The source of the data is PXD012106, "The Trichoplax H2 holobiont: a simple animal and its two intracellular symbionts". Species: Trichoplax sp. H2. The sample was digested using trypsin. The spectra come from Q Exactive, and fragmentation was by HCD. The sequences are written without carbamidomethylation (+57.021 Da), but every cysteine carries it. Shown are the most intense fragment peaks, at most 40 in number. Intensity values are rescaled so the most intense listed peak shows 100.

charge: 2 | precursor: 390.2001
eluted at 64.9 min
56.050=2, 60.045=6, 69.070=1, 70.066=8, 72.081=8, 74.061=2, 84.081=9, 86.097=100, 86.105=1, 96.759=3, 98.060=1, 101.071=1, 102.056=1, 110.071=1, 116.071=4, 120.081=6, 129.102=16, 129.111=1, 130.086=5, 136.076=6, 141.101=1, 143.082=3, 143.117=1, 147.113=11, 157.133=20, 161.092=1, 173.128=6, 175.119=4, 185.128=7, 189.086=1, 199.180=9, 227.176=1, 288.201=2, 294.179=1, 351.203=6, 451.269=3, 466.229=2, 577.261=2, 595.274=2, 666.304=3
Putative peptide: LAEDGFK
Probability: 0.99
Formula: C35H54N8O12; Monoisotopic mass: 778.3861 Da; Matched intensity: 71%; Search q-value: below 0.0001; Source protein: Gamma-glutamyltransferase (TRIADDRAFT_59244, B3S594); Location: 168-174; Observed mass: 778.386 Da
Peak labels: 86.097 (immonium L/I), 157.133 (a2), 129.102 (y1-18), 147.113 (y1), 84.081 (immonium K-17), 185.128 (b2), 120.081 (immonium F), 351.203 (y3), 130.086 (y1-17), 666.304 (y6), 466.229 (y4), 577.261 (y5-18), 595.274 (y5), 102.056 (immonium E), 294.179 (y2)